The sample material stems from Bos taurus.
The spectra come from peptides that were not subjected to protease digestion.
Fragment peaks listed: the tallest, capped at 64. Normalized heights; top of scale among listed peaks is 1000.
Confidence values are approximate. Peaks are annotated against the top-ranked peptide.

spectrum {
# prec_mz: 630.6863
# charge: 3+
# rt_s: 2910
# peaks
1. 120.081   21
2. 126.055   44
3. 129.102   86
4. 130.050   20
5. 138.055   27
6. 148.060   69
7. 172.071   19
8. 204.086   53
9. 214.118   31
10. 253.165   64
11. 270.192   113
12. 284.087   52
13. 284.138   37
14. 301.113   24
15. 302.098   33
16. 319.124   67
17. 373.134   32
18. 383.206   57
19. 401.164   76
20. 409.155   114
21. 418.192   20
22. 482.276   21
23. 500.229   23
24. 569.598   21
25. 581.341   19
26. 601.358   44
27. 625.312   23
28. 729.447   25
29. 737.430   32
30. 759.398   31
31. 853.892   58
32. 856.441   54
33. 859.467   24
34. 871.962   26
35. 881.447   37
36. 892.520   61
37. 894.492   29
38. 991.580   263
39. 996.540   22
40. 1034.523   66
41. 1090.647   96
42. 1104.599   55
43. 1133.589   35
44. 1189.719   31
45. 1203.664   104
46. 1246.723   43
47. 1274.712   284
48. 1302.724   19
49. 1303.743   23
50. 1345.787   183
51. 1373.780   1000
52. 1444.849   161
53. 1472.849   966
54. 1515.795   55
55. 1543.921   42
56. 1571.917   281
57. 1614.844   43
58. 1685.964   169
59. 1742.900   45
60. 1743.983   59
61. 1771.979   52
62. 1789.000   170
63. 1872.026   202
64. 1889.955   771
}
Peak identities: y1-H2O 130.050; y1 148.060; internal NG 172.071; internal VN 214.118; b2-NH3 253.165; b2 270.192; internal PW 284.138; y3-H2O 301.113; y3-NH3 302.098; y3 319.124; internal VPW 383.206; y4-NH3 401.164; y4 418.192; internal VPWV 482.276; y5-NH3 500.229; internal PWVVV 581.341; b5 601.358; b6 729.447; y8-H2O 881.447; b7 892.520; b8 991.580; a10 1246.723; b10 1274.712; a11 1345.787; b11 1373.780; a12 1444.849; b12 1472.849; a13 1543.921; b13 1571.917; b14 1685.964
Top hit: LRPPHKYVPWVVVNGE
Estimated confidence: secure
Modified residues: none | Elemental formula: C90H136N24O21 | Monoisotopic mass: 1889.0312 Da | Precursor error: +3.1 ppm | Intensity explained: 62% | Bonds covered: 11 of 15 | Protein match: Gamma-interferon-inducible lysosomal thiol reductase (IFI30, A6QPN6) | Taxon: Bos taurus
Apparently also in the isolation window: RGDNWKVFQLRDVQE (3+), giving y6 759.398; b7 856.441; y8 1034.523; y9 1133.589; b13 1614.844; b14 1742.900